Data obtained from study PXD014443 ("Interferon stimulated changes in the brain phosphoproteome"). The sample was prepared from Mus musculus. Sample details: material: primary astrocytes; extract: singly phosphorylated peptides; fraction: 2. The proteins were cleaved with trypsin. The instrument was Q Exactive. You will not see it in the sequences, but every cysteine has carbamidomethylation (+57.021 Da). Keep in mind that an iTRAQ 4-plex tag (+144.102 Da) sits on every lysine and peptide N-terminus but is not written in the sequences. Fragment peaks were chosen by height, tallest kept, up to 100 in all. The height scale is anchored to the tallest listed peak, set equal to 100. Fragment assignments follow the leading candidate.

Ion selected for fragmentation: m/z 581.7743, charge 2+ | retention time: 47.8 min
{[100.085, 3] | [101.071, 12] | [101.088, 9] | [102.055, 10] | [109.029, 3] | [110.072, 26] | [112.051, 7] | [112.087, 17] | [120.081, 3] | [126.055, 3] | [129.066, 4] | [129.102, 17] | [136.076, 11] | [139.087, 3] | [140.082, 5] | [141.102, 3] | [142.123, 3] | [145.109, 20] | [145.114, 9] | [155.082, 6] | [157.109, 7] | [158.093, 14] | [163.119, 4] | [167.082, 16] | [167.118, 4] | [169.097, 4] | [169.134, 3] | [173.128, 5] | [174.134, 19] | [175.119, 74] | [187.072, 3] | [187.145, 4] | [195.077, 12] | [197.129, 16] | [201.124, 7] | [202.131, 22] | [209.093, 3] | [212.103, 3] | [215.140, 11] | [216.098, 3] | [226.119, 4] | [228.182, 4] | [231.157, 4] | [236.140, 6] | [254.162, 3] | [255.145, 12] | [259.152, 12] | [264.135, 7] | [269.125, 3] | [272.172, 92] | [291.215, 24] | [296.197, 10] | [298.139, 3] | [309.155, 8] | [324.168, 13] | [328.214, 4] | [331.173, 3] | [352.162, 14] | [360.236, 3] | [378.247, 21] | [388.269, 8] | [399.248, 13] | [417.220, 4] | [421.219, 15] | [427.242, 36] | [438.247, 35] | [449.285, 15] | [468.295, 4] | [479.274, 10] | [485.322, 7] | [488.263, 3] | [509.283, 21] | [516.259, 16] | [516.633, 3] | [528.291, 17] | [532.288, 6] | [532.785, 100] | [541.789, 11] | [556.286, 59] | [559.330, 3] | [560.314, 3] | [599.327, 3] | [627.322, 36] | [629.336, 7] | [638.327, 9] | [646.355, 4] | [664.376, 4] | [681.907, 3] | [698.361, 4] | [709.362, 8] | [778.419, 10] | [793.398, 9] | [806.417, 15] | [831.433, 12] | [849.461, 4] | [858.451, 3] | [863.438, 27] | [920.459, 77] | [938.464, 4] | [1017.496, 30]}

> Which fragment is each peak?
175.12 y1 +R, 272.17 y2 +P, 202.13 b1 +G, 259.15 b2 +G, 427.24 b4 +PA, 556.29 b5 +E, 627.32 b6 +A, 157.11 y1-H2O, 158.09 y1-NH3, 254.16 y2-H2O, 255.15 y2-NH3, 438.25 y4-H3PO4, 509.28 y5-H3PO4, 638.33 y6-H3PO4, 709.36 y7-H3PO4, 806.42 y8-H3PO4, 863.44 y9-H3PO4, 793.40 b8-H3PO4, 174.13 a1, 231.16 a2, 328.21 a3, 399.25 a4, 528.29 a5, 599.33 a6, 532.79 precursor-H3PO4 2+, 141.10 int. PA-CO, 155.08 int. GP, 169.10 int. PA, 226.12 int. GPA, 298.14 int. PAE, 102.06 imm E, 112.09 imm R-NH3, 145.11 whole tag

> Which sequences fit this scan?
#1 GGPAEAPS[+79.9663]PR | almost certain

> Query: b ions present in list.
b1, b2, b4, b5 and b6.

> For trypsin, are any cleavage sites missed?
No missed sites.

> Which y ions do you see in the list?
y1 and y2.

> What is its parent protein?
Transmembrane protein 245 (Tmem245, B1AZA5), residues 5 to 14.